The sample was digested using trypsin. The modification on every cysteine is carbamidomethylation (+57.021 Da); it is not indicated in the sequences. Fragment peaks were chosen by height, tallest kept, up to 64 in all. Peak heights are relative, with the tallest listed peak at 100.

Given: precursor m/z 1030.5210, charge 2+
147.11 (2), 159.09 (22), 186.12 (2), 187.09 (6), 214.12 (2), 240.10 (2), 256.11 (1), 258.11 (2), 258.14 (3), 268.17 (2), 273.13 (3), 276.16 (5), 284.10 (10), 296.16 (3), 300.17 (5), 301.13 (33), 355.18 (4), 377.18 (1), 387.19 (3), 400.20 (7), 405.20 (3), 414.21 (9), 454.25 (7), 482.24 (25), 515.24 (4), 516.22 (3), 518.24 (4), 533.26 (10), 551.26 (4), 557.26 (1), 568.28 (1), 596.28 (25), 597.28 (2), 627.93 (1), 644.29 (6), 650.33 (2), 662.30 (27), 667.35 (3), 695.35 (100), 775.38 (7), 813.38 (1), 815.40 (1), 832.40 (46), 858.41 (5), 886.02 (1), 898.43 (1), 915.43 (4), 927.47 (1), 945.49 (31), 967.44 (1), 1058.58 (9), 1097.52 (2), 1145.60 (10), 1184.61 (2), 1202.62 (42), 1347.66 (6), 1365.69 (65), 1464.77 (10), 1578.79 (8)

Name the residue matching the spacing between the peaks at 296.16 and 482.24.
A gap of 186.08 fits tryptophan (W), residue mass 186.08.

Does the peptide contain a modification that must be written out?
Yes. To report: cyclisation to pyroglutamate on the N-terminus.

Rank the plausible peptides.
* [-17.0265]-QAIWNVYGSILGIEQEEK (0.99)

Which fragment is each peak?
{"147.11": "y1", "276.16": "y2", "405.20": "y3", "533.26": "y4", "662.30": "y5", "775.38": "y6", "832.40": "y7", "945.49": "y8", "1058.58": "y9", "1145.60": "y10", "1202.62": "y11", "1365.69": "y12", "1464.77": "y13", "1578.79": "y14", "296.16": "b3", "482.24": "b4", "596.28": "b5", "695.35": "b6", "858.41": "b7", "915.43": "b8", "258.14": "y2-H2O", "387.19": "y3-H2O", "515.24": "y4-H2O", "516.22": "y4-NH3", "644.29": "y5-H2O", "927.47": "y8-H2O", "1184.61": "y11-H2O", "1347.66": "y12-H2O", "268.17": "a3", "454.25": "a4", "667.35": "a6", "186.12": "internal-NV-CO", "214.12": "internal-NV", "240.10": "internal-EQ-H2O", "258.11": "internal-EQ", "273.13": "internal-WN-CO", "300.17": "internal-IW", "301.13": "internal-WN", "377.18": "internal-NVY", "400.20": "internal-WNV", "414.21": "internal-IWN", "159.09": "imm. W"}

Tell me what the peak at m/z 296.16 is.
m/z 296.16: b3, the first 3 residues (QAI), charge 1+.